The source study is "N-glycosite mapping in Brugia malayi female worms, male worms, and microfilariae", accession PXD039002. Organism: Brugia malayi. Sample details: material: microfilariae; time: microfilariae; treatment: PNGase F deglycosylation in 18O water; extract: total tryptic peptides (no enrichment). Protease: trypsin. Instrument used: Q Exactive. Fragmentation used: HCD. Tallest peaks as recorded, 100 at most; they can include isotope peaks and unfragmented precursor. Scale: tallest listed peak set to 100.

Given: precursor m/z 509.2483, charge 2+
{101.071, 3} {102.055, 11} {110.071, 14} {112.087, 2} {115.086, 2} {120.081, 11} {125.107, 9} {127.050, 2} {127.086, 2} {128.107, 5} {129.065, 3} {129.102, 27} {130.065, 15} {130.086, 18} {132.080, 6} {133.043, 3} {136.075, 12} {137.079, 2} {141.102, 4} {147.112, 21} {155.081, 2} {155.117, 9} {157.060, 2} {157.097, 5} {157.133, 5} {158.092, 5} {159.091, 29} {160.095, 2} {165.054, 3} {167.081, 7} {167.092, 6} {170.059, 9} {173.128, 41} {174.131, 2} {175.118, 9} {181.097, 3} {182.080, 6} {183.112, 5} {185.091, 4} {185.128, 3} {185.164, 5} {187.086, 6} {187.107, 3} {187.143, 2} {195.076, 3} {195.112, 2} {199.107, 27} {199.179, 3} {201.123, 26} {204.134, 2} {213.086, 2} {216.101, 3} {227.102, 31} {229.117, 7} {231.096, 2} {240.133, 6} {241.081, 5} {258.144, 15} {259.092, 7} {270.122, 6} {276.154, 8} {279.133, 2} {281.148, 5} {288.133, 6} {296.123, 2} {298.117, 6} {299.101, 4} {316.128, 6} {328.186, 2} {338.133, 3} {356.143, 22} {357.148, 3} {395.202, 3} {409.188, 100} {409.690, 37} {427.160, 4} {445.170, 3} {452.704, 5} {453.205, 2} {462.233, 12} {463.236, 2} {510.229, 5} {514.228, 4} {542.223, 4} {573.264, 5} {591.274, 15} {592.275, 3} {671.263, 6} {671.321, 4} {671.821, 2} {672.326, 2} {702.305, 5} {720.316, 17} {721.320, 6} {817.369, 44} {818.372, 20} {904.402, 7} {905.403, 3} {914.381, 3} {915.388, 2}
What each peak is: y1 at 147.11, y2 at 276.15, y3 at 462.23, y4 at 591.27, y5 at 720.32, y6 at 817.37, y6^2 at 409.19, y7 at 904.40, y7^2 at 452.70, b2 at 201.12, y1-H2O at 129.10, y1-NH3 at 130.09, y2-H2O at 258.14, y4-H2O at 573.26, y5-H2O at 702.31, b2-H2O at 183.11, a2 at 173.13, int. SP-CO at 157.10, int. SP-H2O at 167.08, int. SP at 185.09, int. PE-CO at 199.11, int. PE at 227.10, int. EE-CO at 231.10, int. EE-H2O at 241.08, int. EE at 259.09, int. EW-CO at 288.13, int. EW-H2O at 298.12, int. EW at 316.13, int. PEE-H2O at 338.13, int. PEE at 356.14, int. EEW-H2O at 427.16, int. EEW at 445.17, int. PEEW at 542.22, int. PEEWE at 671.26, Imm-E at 102.06, Imm-W at 159.09, Imm-W+i at 160.10, a2+i at 174.13, int. PEE+i at 357.15, y6^2+i at 409.69, y7^2+i at 453.21, y3+i at 463.24, y4+i at 592.28, y5+i at 721.32, y6+i at 818.37, y7+i at 905.40
Assignment: LSPEEWEK
Chance of being right: 99%
Mass error: +0.6 ppm
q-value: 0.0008
Source protein: Moesin/ezrin/radixin homolog 1 (Bma-erm-1, A0A0K0J3J0)
Protein positions: 164-171
Observed mass: 1016.482 Da